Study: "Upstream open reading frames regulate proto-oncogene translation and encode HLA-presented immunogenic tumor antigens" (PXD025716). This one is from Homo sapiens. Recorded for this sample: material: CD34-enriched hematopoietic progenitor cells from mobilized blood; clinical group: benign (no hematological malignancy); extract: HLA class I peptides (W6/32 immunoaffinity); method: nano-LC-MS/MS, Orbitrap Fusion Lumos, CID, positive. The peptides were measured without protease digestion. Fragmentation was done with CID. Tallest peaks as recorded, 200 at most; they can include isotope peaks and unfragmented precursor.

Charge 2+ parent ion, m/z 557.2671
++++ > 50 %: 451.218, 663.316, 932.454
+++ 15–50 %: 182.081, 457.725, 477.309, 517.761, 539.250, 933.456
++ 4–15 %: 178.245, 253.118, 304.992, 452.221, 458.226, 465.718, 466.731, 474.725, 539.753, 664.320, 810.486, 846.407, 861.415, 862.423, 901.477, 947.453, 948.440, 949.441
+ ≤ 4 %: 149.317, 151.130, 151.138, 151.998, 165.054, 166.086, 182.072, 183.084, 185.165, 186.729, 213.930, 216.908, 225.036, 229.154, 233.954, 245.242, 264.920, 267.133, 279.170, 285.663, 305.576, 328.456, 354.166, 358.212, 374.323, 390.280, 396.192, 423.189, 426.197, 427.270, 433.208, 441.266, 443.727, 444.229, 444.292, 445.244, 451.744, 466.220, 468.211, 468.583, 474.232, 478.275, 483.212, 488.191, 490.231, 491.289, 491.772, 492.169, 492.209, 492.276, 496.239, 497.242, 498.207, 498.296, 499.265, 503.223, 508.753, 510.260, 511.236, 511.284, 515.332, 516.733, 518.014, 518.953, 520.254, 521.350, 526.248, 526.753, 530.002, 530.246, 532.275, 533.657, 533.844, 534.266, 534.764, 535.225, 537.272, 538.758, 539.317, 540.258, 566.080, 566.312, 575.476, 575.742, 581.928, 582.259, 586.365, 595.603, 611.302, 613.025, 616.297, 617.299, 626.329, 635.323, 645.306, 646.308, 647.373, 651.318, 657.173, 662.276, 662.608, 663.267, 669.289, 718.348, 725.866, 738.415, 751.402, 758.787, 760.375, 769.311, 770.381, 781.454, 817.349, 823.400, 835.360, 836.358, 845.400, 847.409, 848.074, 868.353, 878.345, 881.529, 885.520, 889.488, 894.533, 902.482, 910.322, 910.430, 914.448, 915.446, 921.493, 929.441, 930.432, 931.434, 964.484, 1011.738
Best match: LPFSSMPTAY
Estimated confidence: 0.98
Could also be: none
Molecular formula: C52H76N10O15S
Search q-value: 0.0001
Species: Homo sapiens
Explained peaks:
182.081 → y1
253.118 → y2
354.166 → y3
451.218 → y4
582.259 → y5
669.289 → y6
358.212 → b3
445.244 → b4
532.275 → b5
663.316 → b6
760.375 → b7
861.415 → b8
932.454 → b9
433.208 → y4-H2O
645.306 → b6-H2O
914.448 → b9-H2O
635.323 → a6
183.084 → y1 13C
452.221 → y4 13C
646.308 → b6-H2O 13C
664.320 → b6 13C
862.423 → b8 13C
915.446 → b9-H2O 13C
933.456 → b9 13C
Another precursor seems to contribute: NPFGSTSGSLF (2+, m/z 557.26): y1 166.086, y2 279.170, b5 503.223, y6 611.302, b9 835.360, b10 948.440